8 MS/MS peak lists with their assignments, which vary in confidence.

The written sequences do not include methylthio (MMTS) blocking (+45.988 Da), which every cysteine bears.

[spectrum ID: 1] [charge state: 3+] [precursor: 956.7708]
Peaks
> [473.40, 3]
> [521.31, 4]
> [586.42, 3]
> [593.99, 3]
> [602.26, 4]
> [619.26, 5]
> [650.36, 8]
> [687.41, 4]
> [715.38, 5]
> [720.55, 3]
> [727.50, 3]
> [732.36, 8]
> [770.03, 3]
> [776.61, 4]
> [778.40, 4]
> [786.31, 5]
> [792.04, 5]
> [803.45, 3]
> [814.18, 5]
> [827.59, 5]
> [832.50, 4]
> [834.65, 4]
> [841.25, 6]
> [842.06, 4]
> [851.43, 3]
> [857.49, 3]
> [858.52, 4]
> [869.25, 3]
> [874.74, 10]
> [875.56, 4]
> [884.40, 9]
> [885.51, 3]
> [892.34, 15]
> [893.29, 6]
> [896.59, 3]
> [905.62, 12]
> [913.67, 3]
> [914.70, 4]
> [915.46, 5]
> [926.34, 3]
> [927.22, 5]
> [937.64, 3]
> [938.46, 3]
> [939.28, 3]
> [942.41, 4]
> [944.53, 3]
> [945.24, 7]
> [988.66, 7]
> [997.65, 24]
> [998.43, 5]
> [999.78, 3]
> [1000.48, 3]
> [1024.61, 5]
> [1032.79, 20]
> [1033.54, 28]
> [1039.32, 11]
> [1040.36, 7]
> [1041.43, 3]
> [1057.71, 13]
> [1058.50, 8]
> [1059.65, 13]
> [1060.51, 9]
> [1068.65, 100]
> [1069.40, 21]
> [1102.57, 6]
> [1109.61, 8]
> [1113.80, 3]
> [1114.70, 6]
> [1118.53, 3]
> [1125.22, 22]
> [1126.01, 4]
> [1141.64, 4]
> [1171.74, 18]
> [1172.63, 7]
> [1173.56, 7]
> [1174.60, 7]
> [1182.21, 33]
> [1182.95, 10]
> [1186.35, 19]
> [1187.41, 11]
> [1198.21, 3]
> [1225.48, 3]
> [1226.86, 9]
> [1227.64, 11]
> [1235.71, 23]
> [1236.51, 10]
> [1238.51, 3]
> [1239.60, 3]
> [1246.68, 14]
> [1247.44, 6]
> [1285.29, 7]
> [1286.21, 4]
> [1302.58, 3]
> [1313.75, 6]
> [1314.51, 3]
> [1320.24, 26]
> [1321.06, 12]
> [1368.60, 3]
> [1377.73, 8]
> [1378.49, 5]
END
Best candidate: IDFENIAAALEEHEVFFNQEMNTR selected as M+1
Estimated probability: 0.85
Monoisotopic mass: 2866.3232 Da
Backbone bonds with an ion: 13 of 23
Source protein: Calponin-homology (CH) domain-containing protein (BEMITA_LOCUS11380, A0A9P0CGX5)
Species: Bemisia tabaci
Order not shown by the fragments: E11-V15, N18-R24
Ion assignments: 1068.65 -> y18++, 1182.21 -> y20++, 1320.24 -> y22++, 997.65 -> y16++, 1125.22 -> y19++, 1032.79 -> y17++, 1186.35 -> y9+, 892.34 -> y7+, 1246.68 -> y21++, 905.62 -> y14++, 1039.32 -> y8+, 1377.73 -> y23++, 732.36 -> b6+, 945.24 -> b9+, 893.29 -> y7+ 13C, 619.26 -> b5+

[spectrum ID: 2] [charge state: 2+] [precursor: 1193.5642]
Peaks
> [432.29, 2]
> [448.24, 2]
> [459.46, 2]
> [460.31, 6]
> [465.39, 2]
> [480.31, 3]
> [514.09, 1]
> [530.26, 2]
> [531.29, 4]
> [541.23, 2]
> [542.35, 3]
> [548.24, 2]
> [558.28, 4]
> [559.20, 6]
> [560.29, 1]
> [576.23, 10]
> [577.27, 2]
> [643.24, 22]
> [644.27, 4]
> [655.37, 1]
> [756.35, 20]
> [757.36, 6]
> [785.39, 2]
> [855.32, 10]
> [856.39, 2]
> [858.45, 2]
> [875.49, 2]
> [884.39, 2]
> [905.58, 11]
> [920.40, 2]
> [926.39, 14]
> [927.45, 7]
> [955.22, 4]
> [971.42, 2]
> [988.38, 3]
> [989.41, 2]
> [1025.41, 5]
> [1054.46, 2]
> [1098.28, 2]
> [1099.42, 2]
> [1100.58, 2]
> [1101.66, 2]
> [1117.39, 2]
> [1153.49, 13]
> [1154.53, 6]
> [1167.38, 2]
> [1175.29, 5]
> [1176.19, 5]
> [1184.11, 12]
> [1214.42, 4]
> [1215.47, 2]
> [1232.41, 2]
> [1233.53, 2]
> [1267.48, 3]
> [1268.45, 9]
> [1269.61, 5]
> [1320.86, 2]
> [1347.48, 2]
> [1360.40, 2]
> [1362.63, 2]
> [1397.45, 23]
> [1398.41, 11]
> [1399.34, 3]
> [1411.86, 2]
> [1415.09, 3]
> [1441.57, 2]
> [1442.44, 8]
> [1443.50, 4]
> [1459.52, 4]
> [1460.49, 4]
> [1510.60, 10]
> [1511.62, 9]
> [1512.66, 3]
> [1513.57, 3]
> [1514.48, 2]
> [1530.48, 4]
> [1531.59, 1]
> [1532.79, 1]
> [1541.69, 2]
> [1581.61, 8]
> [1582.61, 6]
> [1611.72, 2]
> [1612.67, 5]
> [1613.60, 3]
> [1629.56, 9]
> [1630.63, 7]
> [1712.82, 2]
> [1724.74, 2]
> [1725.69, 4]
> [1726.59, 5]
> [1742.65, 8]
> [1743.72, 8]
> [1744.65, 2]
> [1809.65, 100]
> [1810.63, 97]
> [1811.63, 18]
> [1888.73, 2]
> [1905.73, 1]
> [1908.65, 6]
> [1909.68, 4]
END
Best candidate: QGQYVPMAIEDQVAVIYCGVR selected as M+1
Estimated probability: 0.90
Monoisotopic mass: 2384.1327 Da
Backbone bonds with an ion: 11 of 20
Source protein: ATP synthase subunit alpha (BEMITA_LOCUS592, A0A9N9ZZH8)
Species: Bemisia tabaci
Order not shown by the fragments: Q1-V5, P6-M7, Y17-R21
Ion assignments: 1809.65 -> y16+, 1810.63 -> y16+ 13C, 1397.45 -> y12+, 643.24 -> y5+, 756.35 -> y6+, 926.39 -> y8+, 1153.49 -> y10+, 1184.11 -> parent-H2O++, 905.58 -> y16++, 1398.41 -> y12+ 13C, 1510.60 -> y13+, 576.23 -> b5+, 855.32 -> y7+, 1268.45 -> y11+, 1511.62 -> y13+ 13C, 1629.56 -> b15+, 1742.65 -> b16+, 1442.44 -> b13-NH3+, 1581.61 -> y14+, 1743.72 -> b16+ 13C, 1630.63 -> b15+ 13C, 927.45 -> y8+ 13C, 559.20 -> b5-NH3+, 1154.53 -> y10+ 13C, 1582.61 -> y14+ 13C, 757.36 -> y6+ 13C, 1612.67 -> b15-NH3+, 1025.41 -> y9+, 1269.61 -> y11+ 13C, 1459.52 -> b13+, 558.28 -> b5-H2O+, 644.27 -> y5+ 13C, 1214.42 -> b11-H2O+, 1530.48 -> b14+, 1460.49 -> b13+ 13C, 1725.69 -> b16-NH3+, 1443.50 -> b13-NH3+ 13C, 988.38 -> b9+, 1513.57 -> b14-NH3+, 1613.60 -> b15-NH3+ 13C, 1117.39 -> b10+, 1441.57 -> b13-H2O+, 858.45 -> b8-NH3+, 971.42 -> b9-NH3+, 989.41 -> b9+ 13C, 1232.41 -> b11+, 856.39 -> y7+ 13C, 1514.48 -> b14-NH3+ 13C, 1531.59 -> b14+ 13C, 560.29 -> b5-NH3+ 13C

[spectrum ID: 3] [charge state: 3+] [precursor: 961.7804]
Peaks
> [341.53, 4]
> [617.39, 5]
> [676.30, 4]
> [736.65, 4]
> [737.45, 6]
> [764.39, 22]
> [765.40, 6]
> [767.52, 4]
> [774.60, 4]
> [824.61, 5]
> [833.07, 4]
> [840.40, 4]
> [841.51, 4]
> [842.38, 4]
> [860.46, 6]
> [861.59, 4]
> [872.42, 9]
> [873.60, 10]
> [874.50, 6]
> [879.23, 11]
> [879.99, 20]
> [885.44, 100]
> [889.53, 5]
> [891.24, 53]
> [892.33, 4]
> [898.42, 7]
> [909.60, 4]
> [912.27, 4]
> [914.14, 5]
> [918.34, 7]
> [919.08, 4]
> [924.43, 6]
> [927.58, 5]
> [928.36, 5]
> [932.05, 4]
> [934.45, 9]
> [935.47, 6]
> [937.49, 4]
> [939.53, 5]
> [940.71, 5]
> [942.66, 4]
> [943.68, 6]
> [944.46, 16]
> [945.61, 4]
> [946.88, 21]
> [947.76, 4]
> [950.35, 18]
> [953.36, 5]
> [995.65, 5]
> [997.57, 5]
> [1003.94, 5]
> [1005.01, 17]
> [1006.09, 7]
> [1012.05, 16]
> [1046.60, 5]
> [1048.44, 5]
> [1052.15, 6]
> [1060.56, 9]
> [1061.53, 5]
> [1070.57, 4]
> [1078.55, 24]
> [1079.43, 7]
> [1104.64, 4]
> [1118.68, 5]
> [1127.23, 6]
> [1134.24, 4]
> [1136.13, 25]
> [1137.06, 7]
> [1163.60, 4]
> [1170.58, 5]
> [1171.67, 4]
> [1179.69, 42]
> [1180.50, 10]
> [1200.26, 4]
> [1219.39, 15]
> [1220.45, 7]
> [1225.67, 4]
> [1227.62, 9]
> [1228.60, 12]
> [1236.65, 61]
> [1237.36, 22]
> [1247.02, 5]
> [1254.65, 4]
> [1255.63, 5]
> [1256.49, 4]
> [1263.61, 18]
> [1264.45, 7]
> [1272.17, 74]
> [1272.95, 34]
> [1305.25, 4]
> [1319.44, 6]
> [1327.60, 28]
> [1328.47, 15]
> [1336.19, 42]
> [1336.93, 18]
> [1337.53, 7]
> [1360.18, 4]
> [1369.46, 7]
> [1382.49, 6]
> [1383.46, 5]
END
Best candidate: no reliable match

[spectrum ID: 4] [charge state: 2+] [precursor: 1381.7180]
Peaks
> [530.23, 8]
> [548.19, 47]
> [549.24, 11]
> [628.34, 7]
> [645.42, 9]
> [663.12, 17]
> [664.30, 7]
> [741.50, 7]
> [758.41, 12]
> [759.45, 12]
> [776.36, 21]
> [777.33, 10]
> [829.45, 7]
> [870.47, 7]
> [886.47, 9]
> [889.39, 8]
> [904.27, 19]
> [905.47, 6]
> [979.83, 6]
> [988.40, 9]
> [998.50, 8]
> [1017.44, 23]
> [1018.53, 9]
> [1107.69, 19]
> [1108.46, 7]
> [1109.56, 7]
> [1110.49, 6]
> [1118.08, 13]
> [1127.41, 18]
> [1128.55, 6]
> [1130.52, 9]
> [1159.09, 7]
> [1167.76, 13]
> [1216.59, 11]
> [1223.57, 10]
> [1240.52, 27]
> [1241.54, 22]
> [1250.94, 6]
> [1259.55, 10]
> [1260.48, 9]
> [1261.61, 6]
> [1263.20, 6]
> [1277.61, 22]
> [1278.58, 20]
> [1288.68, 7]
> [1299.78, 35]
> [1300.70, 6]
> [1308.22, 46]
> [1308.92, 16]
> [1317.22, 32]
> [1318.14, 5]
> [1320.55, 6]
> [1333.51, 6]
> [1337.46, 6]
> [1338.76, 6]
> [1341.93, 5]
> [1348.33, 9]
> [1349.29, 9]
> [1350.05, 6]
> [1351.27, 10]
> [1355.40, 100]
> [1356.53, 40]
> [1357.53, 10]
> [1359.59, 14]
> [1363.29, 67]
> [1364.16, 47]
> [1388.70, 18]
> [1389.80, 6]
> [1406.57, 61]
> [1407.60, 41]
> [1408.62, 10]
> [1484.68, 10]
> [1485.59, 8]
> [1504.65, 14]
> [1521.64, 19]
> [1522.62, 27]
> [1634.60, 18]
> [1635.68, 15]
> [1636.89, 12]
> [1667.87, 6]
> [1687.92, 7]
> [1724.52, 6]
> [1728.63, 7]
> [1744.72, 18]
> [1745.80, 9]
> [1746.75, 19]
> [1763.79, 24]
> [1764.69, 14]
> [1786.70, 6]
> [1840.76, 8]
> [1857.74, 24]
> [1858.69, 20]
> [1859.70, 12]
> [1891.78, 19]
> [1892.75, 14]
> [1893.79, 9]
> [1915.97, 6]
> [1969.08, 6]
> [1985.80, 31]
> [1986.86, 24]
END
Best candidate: ANLEVTNQKEIDEFLLKLDGTENK selected as M+1
Estimated probability: 0.99
Monoisotopic mass: 2760.4182 Da
Backbone bonds with an ion: 17 of 23
Source protein: Enolase (BEMITA_LOCUS13484, A0A7S5HG60)
Species: Bemisia tabaci
Order not shown by the fragments: A1-N2, L3-E4, N7-Q8, G20-N23
Ion assignments: 1355.40 -> b12+, 1406.57 -> y12+, 548.19 -> y5+, 1308.22 -> b23++, 1407.60 -> y12+ 13C, 1356.53 -> b12+ 13C, 1985.80 -> b17+, 1240.52 -> b11+, 1763.79 -> y15+, 1857.74 -> b16+, 1986.86 -> b17+ 13C, 1017.44 -> y9+, 1241.54 -> b11+ 13C, 1277.61 -> y11+, 776.36 -> y7+, 1858.69 -> b16+ 13C, 1278.58 -> y11+ 13C, 1891.78 -> y16+, 1107.69 -> b19++, 1521.64 -> y13+, 904.27 -> y8+, 1746.75 -> y15-NH3+, 1388.70 -> y12-H2O+, 1127.41 -> b10+, 1634.60 -> y14+, 1744.72 -> b15+, 663.12 -> y6+, 1635.68 -> y14+ 13C, 1764.69 -> y15+ 13C, 1892.75 -> y16+ 13C, 1504.65 -> y13-NH3+, 1167.76 -> y20++, 1118.08 -> y19++, 549.24 -> y5+ 13C, 1259.55 -> y11-H2O+, 1223.57 -> b11-NH3+, 1484.68 -> b13+, 777.33 -> y7+ 13C, 1130.52 -> y10+, 1745.80 -> b15+ 13C, 1018.53 -> y9+ 13C, 1260.48 -> y11-H2O+ 13C, 530.23 -> y5-H2O+, 1840.76 -> b16-NH3+, 998.50 -> b9+, 1485.59 -> b13+ 13C, 1288.68 -> y22++, 664.30 -> y6+ 13C, 628.34 -> b6+, 870.47 -> b8+, 905.47 -> y8+ 13C, 1337.46 -> b12-H2O+, 1128.55 -> b10+ 13C, 1969.08 -> b17-NH3+, 1389.80 -> y12-H2O+ 13C

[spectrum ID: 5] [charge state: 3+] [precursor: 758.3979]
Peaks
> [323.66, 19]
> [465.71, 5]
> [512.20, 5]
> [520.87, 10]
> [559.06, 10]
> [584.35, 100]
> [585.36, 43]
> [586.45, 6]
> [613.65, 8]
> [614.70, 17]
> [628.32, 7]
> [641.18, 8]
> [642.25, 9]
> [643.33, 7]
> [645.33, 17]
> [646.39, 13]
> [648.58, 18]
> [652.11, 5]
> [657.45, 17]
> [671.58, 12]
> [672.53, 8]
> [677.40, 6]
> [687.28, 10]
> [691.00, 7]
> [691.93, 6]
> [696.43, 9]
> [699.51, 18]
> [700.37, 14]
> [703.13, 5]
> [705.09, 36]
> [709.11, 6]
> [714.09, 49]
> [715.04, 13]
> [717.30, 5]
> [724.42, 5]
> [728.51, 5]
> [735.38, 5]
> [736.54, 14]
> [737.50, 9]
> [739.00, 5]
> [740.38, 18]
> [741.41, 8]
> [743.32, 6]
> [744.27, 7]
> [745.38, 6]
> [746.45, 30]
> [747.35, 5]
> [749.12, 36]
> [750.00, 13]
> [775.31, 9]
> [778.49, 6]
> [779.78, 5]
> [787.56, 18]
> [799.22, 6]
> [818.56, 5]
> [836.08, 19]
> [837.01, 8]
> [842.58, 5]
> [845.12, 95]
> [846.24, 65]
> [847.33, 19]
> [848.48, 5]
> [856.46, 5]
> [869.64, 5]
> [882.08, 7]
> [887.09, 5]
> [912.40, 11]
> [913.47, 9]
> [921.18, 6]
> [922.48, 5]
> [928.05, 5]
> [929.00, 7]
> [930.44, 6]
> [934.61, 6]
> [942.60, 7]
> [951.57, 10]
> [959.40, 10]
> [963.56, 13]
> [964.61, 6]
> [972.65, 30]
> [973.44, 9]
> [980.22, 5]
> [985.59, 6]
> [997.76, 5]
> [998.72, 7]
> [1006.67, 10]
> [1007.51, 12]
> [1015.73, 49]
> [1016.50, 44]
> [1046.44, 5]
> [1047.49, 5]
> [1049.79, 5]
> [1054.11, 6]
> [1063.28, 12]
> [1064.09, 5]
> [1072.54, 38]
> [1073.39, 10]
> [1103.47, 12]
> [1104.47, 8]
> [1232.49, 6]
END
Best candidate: KLSPYSVHQEGSLFDPAIQR selected as M+1
Estimated probability: 0.99
Monoisotopic mass: 2271.1648 Da
Backbone bonds with an ion: 15 of 19
Source protein: NADH dehydrogenase [ubiquinone] 1 beta subcomplex subunit 4 (BEMITA_LOCUS3239, A0A9P0A5X0)
Species: Bemisia tabaci
Order not shown by the fragments: P4-Y5, S6-V7, P16-A17, Q19-R20
Ion assignments: 584.35 -> y5+, 845.12 -> b15++, 1015.73 -> y18++, 714.09 -> b13++, 1072.54 -> y19++, 705.09 -> b13-H2O++, 749.12 -> y13++, 972.65 -> y17++, 836.08 -> b15-H2O++, 699.51 -> y6+, 787.56 -> b14++, 657.45 -> b12++ or b18+++, 1103.47 -> y10+, 912.40 -> b8+, 959.40 -> y8+, 520.87 -> b9++, 775.31 -> b7+, 1104.47 -> y10+ 13C, 929.00 -> b17++, 985.59 -> b18++, 1232.49 -> y11+, 842.58 -> y15++, 1046.44 -> y9+

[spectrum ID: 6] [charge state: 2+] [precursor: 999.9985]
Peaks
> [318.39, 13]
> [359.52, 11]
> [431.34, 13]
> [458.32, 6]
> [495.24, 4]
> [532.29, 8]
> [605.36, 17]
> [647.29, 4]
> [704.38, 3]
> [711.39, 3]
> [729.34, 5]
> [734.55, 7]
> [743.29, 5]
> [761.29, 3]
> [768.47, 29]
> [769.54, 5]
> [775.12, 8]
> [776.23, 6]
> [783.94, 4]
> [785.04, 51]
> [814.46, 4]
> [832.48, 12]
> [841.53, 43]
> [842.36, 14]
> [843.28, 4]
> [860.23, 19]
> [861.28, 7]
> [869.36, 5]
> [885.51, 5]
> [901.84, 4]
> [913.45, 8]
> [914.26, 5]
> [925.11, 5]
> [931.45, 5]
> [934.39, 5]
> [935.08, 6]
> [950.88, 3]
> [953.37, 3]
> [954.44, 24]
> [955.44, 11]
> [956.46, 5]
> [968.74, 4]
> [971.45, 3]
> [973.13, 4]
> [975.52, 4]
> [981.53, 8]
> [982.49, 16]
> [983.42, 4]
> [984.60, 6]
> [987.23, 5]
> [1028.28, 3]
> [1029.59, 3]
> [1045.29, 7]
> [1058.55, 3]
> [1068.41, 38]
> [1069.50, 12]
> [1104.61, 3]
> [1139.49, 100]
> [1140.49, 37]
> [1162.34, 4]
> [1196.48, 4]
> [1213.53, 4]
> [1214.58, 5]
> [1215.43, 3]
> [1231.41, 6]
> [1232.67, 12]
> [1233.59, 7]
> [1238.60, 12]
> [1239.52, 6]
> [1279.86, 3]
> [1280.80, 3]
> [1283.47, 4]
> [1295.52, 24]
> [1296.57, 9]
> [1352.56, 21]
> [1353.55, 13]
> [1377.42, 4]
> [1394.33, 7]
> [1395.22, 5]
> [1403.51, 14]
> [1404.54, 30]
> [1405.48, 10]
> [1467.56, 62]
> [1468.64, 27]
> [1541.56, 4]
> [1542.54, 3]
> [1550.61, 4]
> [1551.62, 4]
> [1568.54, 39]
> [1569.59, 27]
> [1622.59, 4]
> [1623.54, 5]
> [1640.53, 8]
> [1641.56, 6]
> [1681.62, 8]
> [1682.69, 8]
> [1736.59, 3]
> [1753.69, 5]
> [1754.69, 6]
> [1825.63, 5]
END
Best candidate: MWITN[Deamidated]GGVANWYFVLAR
Estimated probability: 0.99
Monoisotopic mass: 1997.9822 Da
Backbone bonds with an ion: 15 of 16
Source protein: Medium-chain specific acyl-CoA dehydrogenase, mitochondrial (BEMITA_LOCUS5576, A0A7S5HG34)
Species: Bemisia tabaci
Order not shown by the fragments: A16-R17
Ion assignments: 1139.49 -> y9+, 1467.56 -> y13+, 785.04 -> y14++, 841.53 -> y15++, 1568.54 -> y14+, 1068.41 -> y8+, 1140.49 -> y9+ 13C, 768.47 -> y6+, 1468.64 -> y13+ 13C, 1569.59 -> y14+ 13C, 954.44 -> y7+, 1295.52 -> y11+, 1352.56 -> y12+, 860.23 -> b8+, 605.36 -> y5+, 1353.55 -> y12+ 13C, 431.34 -> b3+, 1069.50 -> y8+ 13C, 1238.60 -> y10+, 955.44 -> y7+ 13C, 1296.57 -> y11+ 13C, 532.29 -> b4+, 1640.53 -> b14+, 1681.62 -> y15+, 913.45 -> b9-H2O+, 1682.69 -> y15+ 13C, 1045.29 -> b10+, 861.28 -> b8+ 13C, 1394.33 -> b12+, 1239.52 -> y10+ 13C, 458.32 -> y4+, 1231.41 -> b11+, 1754.69 -> b15+ 13C, 1641.56 -> b14+ 13C, 931.45 -> b9+, 743.29 -> b7-H2O+, 1623.54 -> b14-NH3+, 1395.22 -> b12+ 13C, 934.39 -> y16++, 769.54 -> y6+ 13C, 1753.69 -> b15+, 1213.53 -> b11-H2O+, 1377.42 -> b12-NH3+, 1541.56 -> b13+, 1622.59 -> b14-H2O+, 1550.61 -> y14-H2O+, 647.29 -> b5+, 761.29 -> b7+, 704.38 -> b6+, 1542.54 -> b13+ 13C, 1736.59 -> b15-NH3+, 1028.28 -> b10-NH3+

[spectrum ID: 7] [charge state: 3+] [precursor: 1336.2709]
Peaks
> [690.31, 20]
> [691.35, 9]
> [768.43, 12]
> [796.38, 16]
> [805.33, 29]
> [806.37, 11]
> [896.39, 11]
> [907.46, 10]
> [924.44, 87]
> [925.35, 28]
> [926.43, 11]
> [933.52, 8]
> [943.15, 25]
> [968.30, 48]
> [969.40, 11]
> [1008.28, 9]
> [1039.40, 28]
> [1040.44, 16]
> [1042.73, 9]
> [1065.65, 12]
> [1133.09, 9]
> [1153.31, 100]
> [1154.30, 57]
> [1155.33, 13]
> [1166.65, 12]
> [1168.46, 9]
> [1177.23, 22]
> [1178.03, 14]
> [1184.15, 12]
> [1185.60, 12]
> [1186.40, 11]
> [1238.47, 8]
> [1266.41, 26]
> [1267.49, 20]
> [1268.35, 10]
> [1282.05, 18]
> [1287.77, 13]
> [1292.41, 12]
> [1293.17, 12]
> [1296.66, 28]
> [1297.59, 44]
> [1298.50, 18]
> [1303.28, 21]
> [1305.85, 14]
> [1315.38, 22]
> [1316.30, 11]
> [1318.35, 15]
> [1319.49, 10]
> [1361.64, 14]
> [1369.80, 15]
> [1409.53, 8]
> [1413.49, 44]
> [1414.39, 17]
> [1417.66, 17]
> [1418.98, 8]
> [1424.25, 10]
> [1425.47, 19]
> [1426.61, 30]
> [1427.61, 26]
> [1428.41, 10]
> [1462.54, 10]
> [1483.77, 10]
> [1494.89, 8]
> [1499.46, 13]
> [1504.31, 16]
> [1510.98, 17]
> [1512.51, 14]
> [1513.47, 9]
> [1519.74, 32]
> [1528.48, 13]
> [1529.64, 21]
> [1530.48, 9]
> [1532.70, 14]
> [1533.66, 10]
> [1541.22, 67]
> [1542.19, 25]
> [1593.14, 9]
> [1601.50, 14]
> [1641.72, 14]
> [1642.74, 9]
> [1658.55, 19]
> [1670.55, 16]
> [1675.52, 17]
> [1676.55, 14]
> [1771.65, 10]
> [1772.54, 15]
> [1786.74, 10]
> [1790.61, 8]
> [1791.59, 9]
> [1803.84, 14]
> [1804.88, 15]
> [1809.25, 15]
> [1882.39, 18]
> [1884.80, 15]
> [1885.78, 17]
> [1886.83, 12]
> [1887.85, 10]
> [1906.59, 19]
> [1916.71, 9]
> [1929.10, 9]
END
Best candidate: NQRPNWQPYLQSQMISQDDFDFIN[Deamidated]AYDNADSAGR selected as M+1
Estimated probability: 0.55
Other possibilities: NQRPNWQPYLQSQMISQDDFDFINAYDNADSAGR selected as M+2, 0.20; NQRPNWQPYLQSQMISQDDFDFINAYDN[Deamidated]ADSAGR selected as M+1, 0.05
Deamidation and a 13C precursor both add about 1 Da.
Source protein: V-type proton ATPase subunit H (BEMITA_LOCUS3297, A0A9P0A612)
Species: Bemisia tabaci
Ion assignments for the leading candidate: 924.44 -> b7+, 968.30 -> y9+, 1297.59 -> b10+, 1519.74 -> b25++, 1426.61 -> b23++, 805.33 -> y8+, 1296.66 -> b21++, 925.35 -> b7+ 13C, 1039.40 -> y10+, 943.15 -> b15++, 1529.64 -> y14+, 1267.49 -> y12+, 690.31 -> y7+, 1298.50 -> b10+ 13C, 1882.39 -> y32++, 1885.78 -> b15+ 13C, 1040.44 -> y10+ 13C, 796.38 -> b6+, 1884.80 -> b15+, 1809.25 -> b30++, 806.37 -> y8+ 13C, 896.39 -> a7+ or y16++, 969.40 -> y9+ 13C, 1268.35 -> y12+ 13C, 691.35 -> y7+ 13C, 1530.48 -> y14+ 13C

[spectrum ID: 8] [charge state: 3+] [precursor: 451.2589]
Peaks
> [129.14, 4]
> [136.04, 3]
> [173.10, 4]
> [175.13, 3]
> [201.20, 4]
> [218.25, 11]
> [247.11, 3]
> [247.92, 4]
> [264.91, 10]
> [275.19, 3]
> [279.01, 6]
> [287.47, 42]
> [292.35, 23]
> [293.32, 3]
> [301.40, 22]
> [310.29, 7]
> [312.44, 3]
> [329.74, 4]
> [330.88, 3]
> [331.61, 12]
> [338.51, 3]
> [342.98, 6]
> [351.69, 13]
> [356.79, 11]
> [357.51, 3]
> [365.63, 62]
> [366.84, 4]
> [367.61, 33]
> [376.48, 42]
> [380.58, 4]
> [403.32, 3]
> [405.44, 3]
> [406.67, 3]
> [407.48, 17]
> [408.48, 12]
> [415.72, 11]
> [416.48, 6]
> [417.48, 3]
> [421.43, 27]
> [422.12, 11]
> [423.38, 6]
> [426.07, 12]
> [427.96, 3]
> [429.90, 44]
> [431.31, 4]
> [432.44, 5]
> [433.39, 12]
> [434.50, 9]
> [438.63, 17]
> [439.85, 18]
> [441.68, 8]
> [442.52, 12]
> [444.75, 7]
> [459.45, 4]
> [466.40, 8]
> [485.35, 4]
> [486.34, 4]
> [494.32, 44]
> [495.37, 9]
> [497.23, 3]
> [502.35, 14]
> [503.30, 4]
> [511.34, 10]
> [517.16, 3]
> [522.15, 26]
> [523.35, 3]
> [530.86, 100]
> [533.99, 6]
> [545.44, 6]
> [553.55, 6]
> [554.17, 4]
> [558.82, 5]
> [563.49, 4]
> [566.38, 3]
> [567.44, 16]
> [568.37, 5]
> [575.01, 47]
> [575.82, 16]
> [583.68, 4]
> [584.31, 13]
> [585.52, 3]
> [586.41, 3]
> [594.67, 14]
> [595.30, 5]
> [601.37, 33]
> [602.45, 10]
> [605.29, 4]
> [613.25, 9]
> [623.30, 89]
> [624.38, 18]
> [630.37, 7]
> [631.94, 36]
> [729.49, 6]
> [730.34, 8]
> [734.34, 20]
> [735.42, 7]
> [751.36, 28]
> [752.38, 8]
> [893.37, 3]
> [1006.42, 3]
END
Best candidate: YKPLVQEYLKA
Estimated probability: 0.99
Monoisotopic mass: 1350.7547 Da
Backbone bonds with an ion: 8 of 10
Termini: one end was not made by the enzyme
Order not shown by the fragments: Y1-K2, P3-L4
Ion assignments: 530.86 -> y9++, 623.30 -> y5+, 365.63 -> b6++, 429.90 -> b7++, 494.32 -> y4+, 376.48 -> y6++, 631.94 -> b10++, 601.37 -> b5+, 751.36 -> y6+, 292.35 -> b5-H2O++ or b2+, 301.40 -> b5++, 734.34 -> y6-NH3+, 624.38 -> y5+ 13C, 502.35 -> b4+, 584.31 -> b5-NH3+, 426.07 -> y7++, 218.25 -> y2+, 511.34 -> b8++, 602.45 -> b5+ 13C, 495.37 -> y4+ 13C, 752.38 -> y6+ 13C, 735.42 -> y6-NH3+ 13C, 729.49 -> b6+, 503.30 -> b4+ 13C, 275.19 -> b2-NH3+

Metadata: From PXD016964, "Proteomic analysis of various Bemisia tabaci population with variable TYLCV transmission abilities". Material from Bemisia tabaci was analysed. Adults ground in liquid nitrogen, TCA-acetone precipitation, urea solubilisation, DTT reduction, MMTS blocking, trypsin digestion, SPE desalting; nanoLC C18 on LTQ Orbitrap Velos, top-10 DDA, triplicate injections with blanks. Experimental condition: material: whole adult insects; medium: cotton seedlings. Protease for the digest: trypsin. MS instrument: LTQ Orbitrap Velos. Fragments were measured at unit resolution, so match them within 0.5 m/z.